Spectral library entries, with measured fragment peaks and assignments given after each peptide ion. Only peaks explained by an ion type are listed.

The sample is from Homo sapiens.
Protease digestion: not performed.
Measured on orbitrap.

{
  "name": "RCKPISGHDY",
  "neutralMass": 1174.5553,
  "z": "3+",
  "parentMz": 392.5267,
  "ions": [[84.082,62,"immonium K-NH3"],[86.097,65,"immonium L/I"],[88.040,12,"immonium D"],[110.072,47,"immonium H"],[112.088,5,"immonium R-NH3"],[136.076,100,"immonium Y"],[164.071,2,"y1-H2O"],[182.082,26,"y1"],[237.089,2,"y4-H2O²⁺"],[243.136,8,"b4²⁺"],[260.117,8,"b2"],[264.109,8,"int SGH-H2O"],[279.099,1,"y2-H2O"],[282.120,13,"int SGH"],[297.108,8,"y2"],[310.115,5,"int GHD"],[371.186,6,"b3-NH3"],[388.213,49,"b3"],[397.148,24,"int SGHD"],[434.169,11,"y3"],[491.185,3,"y4"],[497.750,6,"b9²⁺"],[510.230,3,"y9²⁺"],[560.212,4,"y5-H2O"],[570.357,56,"a5"],[578.221,27,"y5"],[598.348,2,"b5"],[673.290,2,"y6-H2O"],[691.303,7,"y6"],[714.405,3,"a7"],[742.400,3,"b7"],[788.358,3,"y7"],[851.473,24,"a8"],[879.464,17,"b8"]]
}
Confidence: secure

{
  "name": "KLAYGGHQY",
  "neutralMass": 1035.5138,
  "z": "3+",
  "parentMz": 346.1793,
  "ions": [[84.045,6,"immonium Q-NH3"],[84.082,38,"immonium K-NH3"],[86.097,38,"immonium L/I"],[101.071,4,"immonium Q"],[101.108,6,"a1"],[110.072,21,"immonium H"],[136.076,100,"immonium Y"],[167.094,1,"int GH-CO"],[182.082,2,"y1"],[195.088,8,"int GH"],[214.193,1,"a2"],[224.176,4,"b2-H2O"],[225.159,3,"b2-NH3"],[242.186,4,"b2"],[252.109,13,"int GGH"],[266.125,4,"int HQ"],[285.229,4,"a3"],[292.129,4,"y2-H2O"],[293.113,3,"y2-NH3"],[295.214,7,"b3-H2O"],[296.195,5,"b3-NH3"],[310.139,2,"y2"],[313.223,20,"b3"],[323.146,2,"int GHQ"],[380.167,8,"int GGHQ"],[447.198,2,"y3"],[448.292,1,"a4"],[476.290,2,"b4"],[487.196,4,"y4-NH3"],[504.219,3,"y4"],[544.218,9,"y5-NH3"],[561.242,9,"y5"]]
}
Confidence: secure

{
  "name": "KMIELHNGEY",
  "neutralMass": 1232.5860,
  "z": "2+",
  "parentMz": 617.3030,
  "ions": [[86.097,25,"immonium L/I"],[101.108,7,"a1"],[102.055,6,"immonium E"],[104.053,11,"immonium M"],[110.072,33,"immonium H"],[136.076,100,"immonium Y"],[182.082,69,"y1"],[243.115,3,"b2-NH3"],[260.143,5,"b2"],[293.113,28,"y2-H2O"],[301.114,9,"int NGE"],[373.229,5,"b3"],[502.268,3,"b4"],[526.769,8,"b9²⁺"],[602.224,4,"y5-NH3"],[608.302,12,"parent-H2O²⁺"],[608.794,5,"parent-NH3²⁺"],[615.355,4,"b5"],[619.248,19,"y5"],[724.416,4,"a6"],[732.335,6,"y6"],[752.410,8,"b6"],[861.385,4,"y7"],[866.458,4,"b7"],[974.454,14,"y8"],[1088.485,3,"y9-NH3"],[1105.502,9,"y9"]]
}
Confidence: secure

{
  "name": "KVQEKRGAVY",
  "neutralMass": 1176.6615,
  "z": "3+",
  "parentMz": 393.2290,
  "ions": [[84.045,2,"immonium E-H2O"],[84.081,100,"immonium K-NH3"],[101.108,3,"a1"],[136.076,76,"immonium Y"],[182.082,60,"y1"],[211.144,5,"b2-NH3"],[228.134,2,"int GAV"],[228.171,1,"b2"],[467.249,2,"y8-NH3²⁺"],[525.289,4,"y9²⁺"],[613.372,2,"b5"],[693.400,1,"y6"],[822.443,2,"y7"],[880.502,2,"b8-NH3"],[897.525,8,"b8"],[968.601,15,"a9"],[979.572,3,"b9-NH3"],[996.594,13,"b9"],[1177.666,22,"parent"]]
}
Confidence: secure

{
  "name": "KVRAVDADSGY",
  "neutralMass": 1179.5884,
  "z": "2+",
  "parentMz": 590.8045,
  "ions": [[84.082,60,"immonium K-NH3"],[88.040,2,"immonium D"],[101.108,2,"a1"],[112.088,3,"immonium R-NH3"],[117.066,1,"int SG-CO"],[136.076,88,"immonium Y"],[143.118,2,"int AV-CO"],[145.061,9,"int SG"],[159.077,4,"int DA-CO"],[171.114,2,"int AV"],[182.082,100,"y1"],[185.057,2,"int DS-H2O"],[187.072,8,"int DA"],[203.066,2,"int DS"],[239.103,53,"y2"],[302.098,3,"int DAD"],[326.137,11,"y3"],[462.746,2,"b9-H2O²⁺"],[491.258,3,"b10-H2O²⁺"],[500.265,3,"b10²⁺"],[526.381,5,"a5"],[554.379,9,"b5"],[581.803,3,"parent-H2O²⁺"],[652.379,3,"b6-NH3"],[669.404,40,"b6"],[740.448,15,"b7"],[855.471,88,"b8"],[914.504,7,"a9"],[924.492,19,"b9-H2O"],[942.498,25,"b9"],[971.535,4,"a10"],[982.493,4,"b10-NH3"],[999.532,24,"b10"],[1052.504,4,"y10"],[1180.595,29,"parent"]]
}
Confidence: secure

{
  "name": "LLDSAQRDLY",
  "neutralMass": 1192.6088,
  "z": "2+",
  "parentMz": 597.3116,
  "ions": [[84.043,14,"immonium Q-NH3"],[86.097,100,"immonium L/I"],[101.071,18,"immonium Q"],[112.087,5,"immonium R-NH3"],[136.076,49,"immonium Y"],[182.081,18,"y1"],[199.180,47,"a2"],[227.175,9,"b2"],[342.203,2,"b3"],[566.293,3,"y4"],[765.388,4,"y6"],[852.414,29,"y7"],[899.455,8,"b8"],[950.425,2,"y8-NH3"],[967.444,68,"y8"],[1080.538,4,"y9"]]
}
Confidence: secure